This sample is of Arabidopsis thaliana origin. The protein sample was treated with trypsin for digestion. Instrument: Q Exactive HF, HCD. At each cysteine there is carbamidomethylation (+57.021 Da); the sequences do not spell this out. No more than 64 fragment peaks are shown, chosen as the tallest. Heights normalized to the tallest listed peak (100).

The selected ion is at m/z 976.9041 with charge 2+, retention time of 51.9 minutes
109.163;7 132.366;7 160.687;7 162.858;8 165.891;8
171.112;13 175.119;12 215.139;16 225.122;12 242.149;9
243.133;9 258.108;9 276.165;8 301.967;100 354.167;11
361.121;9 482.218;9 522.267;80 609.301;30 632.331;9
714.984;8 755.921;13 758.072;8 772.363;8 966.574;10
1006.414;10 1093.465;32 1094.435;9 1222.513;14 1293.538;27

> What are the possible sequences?
ELEQCAESSM[+15.9949]YSPSYR (99%)

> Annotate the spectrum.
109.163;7[unknown] 132.366;7[unknown] 160.687;7[unknown] 162.858;8[unknown] 165.891;8[unknown]
171.112;13[unknown] 175.119;12[y1] 215.139;16[a2] 225.122;12[b2-18] 242.149;9[unknown]
243.133;9[b2] 258.108;9[int EQ] 276.165;8[unknown] 301.967;100[unknown] 354.167;11[b3-18]
361.121;9[int CAE] 482.218;9[b4-18] 522.267;80[y4] 609.301;30[y5] 632.331;9[unknown]
714.984;8[unknown] 755.921;13[unknown] 758.072;8[unknown] 772.363;8[y6] 966.574;10[unknown]
1006.414;10[y8] 1093.465;32[y9] 1094.435;9[unknown] 1222.513;14[y10] 1293.538;27[y11]

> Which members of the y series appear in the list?
y1, y4, y5, y6, y8, y9, y10 and y11.

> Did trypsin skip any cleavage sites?
Missed cleavages: none.

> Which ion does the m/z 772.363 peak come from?
m/z 772.363 represents y6, namely the last 6 residues (YSPSYR), charge 1+.